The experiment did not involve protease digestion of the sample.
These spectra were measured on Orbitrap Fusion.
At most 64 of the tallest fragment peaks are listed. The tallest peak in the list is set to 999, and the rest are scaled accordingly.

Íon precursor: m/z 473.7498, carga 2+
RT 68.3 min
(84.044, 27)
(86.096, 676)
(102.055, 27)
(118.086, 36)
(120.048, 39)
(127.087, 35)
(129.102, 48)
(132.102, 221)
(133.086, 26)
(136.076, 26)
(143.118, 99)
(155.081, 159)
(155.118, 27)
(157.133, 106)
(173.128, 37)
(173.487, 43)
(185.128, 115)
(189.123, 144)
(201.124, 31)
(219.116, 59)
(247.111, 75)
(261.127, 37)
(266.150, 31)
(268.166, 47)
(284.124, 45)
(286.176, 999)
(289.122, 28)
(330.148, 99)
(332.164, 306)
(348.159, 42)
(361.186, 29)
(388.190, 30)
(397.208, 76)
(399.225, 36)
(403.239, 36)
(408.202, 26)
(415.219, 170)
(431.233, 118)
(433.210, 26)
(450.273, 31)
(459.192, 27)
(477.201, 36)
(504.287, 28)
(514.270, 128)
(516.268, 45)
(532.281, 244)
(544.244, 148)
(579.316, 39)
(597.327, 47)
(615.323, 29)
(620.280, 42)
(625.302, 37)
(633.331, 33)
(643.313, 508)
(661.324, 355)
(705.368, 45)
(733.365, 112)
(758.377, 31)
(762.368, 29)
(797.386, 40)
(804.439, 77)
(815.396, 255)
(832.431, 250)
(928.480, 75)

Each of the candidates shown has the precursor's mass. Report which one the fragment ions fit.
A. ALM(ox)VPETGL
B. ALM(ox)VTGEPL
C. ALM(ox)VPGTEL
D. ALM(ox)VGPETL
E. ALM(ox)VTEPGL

Choose E, ALM(ox)VTEPGL.

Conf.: 99%
Peaks accounted for: 84.044 [imm(E-H2O)] | 86.096 [imm(L/I)] | 102.055 [imm(E)] | 127.087 [int(PG-CO)] | 132.102 [y(1)] | 155.081 [int(PG)] | 157.133 [a(2)] | 173.128 [int(VT-CO)] | 185.128 [b(2)] | 189.123 [y(2)] | 201.124 [int(VT)] | 219.116 [int(M(ox)V-CO)] | 247.111 [int(M(ox)V)] | 261.127 [int(LM(ox))] | 268.166 [y(3)-H2O] | 284.124 [int(EPG)] | 286.176 [y(3)] | 330.148 [int(M(ox)VT-H2O)] | 332.164 [b(3)] | 348.159 [int(M(ox)VT)] | 397.208 [y(4)-H2O] | 403.239 [a(4)] | 415.219 [y(4)] | 431.233 [b(4)] | 477.201 [int(M(ox)VTE)] | 504.287 [a(5)] | 514.270 [b(5)-H2O] | 516.268 [y(5)] | 532.281 [b(5)] | 597.327 [y(6)-H2O] | 633.331 [a(6)] | 643.313 [b(6)-H2O] | 661.324 [b(6)] | 758.377 [b(7)] | 762.368 [y(7)] | 797.386 [b(8)-H2O] | 815.396 [b(8)]